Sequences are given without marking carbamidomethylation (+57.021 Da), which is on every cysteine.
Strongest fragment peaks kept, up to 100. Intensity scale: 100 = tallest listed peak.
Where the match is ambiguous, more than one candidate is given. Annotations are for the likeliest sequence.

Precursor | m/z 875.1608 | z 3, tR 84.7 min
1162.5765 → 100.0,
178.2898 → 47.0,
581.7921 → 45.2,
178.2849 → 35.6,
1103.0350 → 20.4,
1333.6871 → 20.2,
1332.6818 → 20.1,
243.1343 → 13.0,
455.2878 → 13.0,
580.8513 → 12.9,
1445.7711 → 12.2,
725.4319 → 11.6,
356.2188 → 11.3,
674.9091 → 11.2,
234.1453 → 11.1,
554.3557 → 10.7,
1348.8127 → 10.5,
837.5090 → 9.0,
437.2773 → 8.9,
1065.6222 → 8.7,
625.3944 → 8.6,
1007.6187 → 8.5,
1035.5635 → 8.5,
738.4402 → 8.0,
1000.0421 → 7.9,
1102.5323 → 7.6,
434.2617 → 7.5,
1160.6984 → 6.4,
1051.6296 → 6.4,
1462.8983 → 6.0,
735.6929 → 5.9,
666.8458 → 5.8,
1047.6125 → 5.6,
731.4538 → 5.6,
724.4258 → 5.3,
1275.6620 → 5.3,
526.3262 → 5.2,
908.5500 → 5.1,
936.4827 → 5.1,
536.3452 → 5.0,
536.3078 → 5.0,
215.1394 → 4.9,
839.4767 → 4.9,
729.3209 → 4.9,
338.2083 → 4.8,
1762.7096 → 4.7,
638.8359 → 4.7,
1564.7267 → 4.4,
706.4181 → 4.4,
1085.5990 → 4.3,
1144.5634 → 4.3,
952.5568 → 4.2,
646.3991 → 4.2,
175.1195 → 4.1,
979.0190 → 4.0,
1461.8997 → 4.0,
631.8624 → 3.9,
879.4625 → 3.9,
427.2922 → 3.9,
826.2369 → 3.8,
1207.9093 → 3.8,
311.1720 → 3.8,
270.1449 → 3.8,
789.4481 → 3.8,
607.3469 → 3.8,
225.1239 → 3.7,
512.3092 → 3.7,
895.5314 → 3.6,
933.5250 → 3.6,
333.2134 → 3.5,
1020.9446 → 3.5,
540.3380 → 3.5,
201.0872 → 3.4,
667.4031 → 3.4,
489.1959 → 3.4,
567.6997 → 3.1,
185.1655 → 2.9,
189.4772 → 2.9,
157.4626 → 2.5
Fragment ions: {"234.1453": "y2+ +SK", "333.2134": "y3+ +V", "434.2617": "y4+ +T", "879.4625": "y7+ +NW[Dioxidation]I", "936.4827": "y8+ +G", "1162.5765": "y10+ +PE", "581.7921": "y10++", "1275.6620": "y11+ +L", "1332.6818": "y12+ +G", "666.8458": "y12++", "1445.7711": "y13+ +I", "1000.0421": "y18++", "1035.5635": "y19++ +A", "243.1343": "b2+ +EL", "356.2188": "b3+ +L", "455.2878": "b4+ +V", "554.3557": "b5+ +V", "625.3944": "b6+ +A", "1065.6222": "b10+", "1348.8127": "b13+ +IIG", "1461.8997": "b14+ +L", "1144.5634": "y10-H2O+", "225.1239": "b2-H2O+", "338.2083": "b3-H2O+", "437.2773": "b4-H2O+", "536.3452": "b5-H2O+", "1047.6125": "b10-H2O+", "1160.6984": "b11-H2O+", "215.1394": "a2+", "427.2922": "a4+", "667.4031": "int. PELTII", "729.3209": "int. PEGNW[Dioxidation]I", "1333.6871": "y12+ M+1", "1462.8983": "b14+ M+1"}
Ranked matches: {"ELLVVAPELTIIGLPEGNW[Dioxidation]ITVSK": 0.85}
Calculated mass: 2622.4520 Da
Precursor mass error: +3.3 ppm
Organism: Escherichia coli
Observed mass: 2622.461 Da
Stretches of unproven order: E1-L2, P7-T10, P15-E16, N18-I20, S23-K24

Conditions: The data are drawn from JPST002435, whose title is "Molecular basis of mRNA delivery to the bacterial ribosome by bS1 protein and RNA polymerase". The sample was sourced from Escherichia coli. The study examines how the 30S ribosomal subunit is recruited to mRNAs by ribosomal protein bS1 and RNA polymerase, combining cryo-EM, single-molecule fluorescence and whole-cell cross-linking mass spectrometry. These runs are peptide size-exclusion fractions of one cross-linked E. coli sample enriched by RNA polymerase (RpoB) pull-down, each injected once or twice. Sample details: fraction: peptide SEC fraction 6. Cleaved with trypsin. MS instrument: Orbitrap Fusion Lumos | fragmentation: HCD.